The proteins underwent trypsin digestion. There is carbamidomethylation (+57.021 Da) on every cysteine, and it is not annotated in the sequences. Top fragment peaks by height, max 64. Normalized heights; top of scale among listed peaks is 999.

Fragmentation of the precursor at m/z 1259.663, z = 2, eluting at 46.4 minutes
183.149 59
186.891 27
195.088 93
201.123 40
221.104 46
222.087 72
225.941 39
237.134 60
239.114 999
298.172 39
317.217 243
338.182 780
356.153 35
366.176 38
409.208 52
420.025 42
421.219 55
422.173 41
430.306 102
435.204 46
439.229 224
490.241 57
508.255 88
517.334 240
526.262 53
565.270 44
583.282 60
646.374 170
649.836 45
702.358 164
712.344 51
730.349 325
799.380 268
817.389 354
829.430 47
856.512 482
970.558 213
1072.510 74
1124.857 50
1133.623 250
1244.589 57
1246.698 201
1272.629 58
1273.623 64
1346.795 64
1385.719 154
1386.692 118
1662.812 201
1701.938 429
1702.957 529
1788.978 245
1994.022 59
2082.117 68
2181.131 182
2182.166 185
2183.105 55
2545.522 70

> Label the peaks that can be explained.
y3: 317.217
y4: 430.306
y5: 517.334
y6: 646.374
y8: 856.512
y9: 970.558
y10: 1133.623
y11: 1246.698
y16: 1701.938
y17: 1788.978
y21: 2181.131
b2: 239.114
b3: 338.182
b4: 439.229
b5: 526.262
b6: 583.282
b7: 730.349
b8: 817.389
b11: 1072.510
b13: 1272.629
b14: 1385.719
b16: 1662.812
b2-H2O: 221.104
b4-H2O: 421.219
b5-H2O: 508.255
b6-H2O: 565.270
b7-H2O: 712.344
b8-H2O: 799.380
a7: 702.358
int. VT: 201.123
int. HV: 237.134
b13 isotope: 1273.623

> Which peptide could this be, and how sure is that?
THVTSGFSPSATVLYNPIESIGLK
Conf.: almost certain, 99%

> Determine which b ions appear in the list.
b2, b3, b4, b5, b6, b7, b8, b11, b13, b14 and b16.

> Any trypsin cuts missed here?
Count: 0.

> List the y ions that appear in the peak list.
y3, y4, y5, y6, y8, y9, y10, y11, y16, y17 and y21.